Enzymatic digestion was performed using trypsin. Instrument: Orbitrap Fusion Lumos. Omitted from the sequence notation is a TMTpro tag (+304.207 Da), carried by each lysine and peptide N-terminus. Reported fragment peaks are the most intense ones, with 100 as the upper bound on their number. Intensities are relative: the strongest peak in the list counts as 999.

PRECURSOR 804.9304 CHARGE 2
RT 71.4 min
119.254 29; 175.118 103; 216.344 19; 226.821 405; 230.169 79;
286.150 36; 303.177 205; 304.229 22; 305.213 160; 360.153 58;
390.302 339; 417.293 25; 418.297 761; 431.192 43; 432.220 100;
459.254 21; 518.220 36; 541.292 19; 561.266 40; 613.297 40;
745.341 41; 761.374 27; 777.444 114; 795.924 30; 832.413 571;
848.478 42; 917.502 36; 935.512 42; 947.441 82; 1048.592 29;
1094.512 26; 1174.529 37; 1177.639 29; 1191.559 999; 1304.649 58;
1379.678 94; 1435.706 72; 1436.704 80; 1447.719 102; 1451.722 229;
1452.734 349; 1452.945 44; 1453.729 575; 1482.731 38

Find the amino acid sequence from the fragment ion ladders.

Given a precursor m/z of 804.9304 and a charge of 2+, the neutral mass equals 1607.846 Da.

Beginning at water plus a proton (19.018), read the y ions from the C-terminus:
y1 175.118: +156.100 = R
y2 303.177: +128.059 = Q
y3 432.220: +129.043 = E
y4 561.266: +129.046 = E
y6 761.374: +200.108 = a gap, perhaps L/I + S, or T + V
y7 832.413: +71.039 = A
y8 947.441: +115.028 = D
y9 1094.512: +147.071 = F
y10 1191.559: +97.047 = P
End of the y ladder to MH+: 417.29 = L/I with the terminal +304.21

The b series is read from the N-terminus and starts from a proton (1.007):
b1 418.297: +417.290 = L/I with the terminal +304.21
b 777.444: +359.147 = an open gap
b 848.478: +71.034 = A
b 935.512: +87.034 = S
b 1048.592: +113.080 = L/I
b 1177.639: +129.047 = E
Difference between MH+ less water and the last b ion: 413.20 = an open gap

Match: LPFDASIEEQR, calculated mass 1607.848 Da. The mass differences alone cannot distinguish L from I.

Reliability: 99%
Peak annotations: 175.118 (y1), 286.150 (y2-NH3), 303.177 (y2), 305.213 (cleaved tag), 360.153 (internal PFD), 390.302 (a1), 418.297 (b1), 431.192 (internal PFDA), 432.220 (y3), 518.220 (internal PFDAS), 561.266 (y4), 761.374 (y6), 777.444 (b4), 795.924 (precursor-H2O 2+), 832.413 (y7), 848.478 (b5), 917.502 (b6-H2O), 935.512 (b6), 947.441 (y8), 1048.592 (b7), 1094.512 (y9), 1174.529 (y10-NH3), 1177.639 (b8), 1191.559 (y10)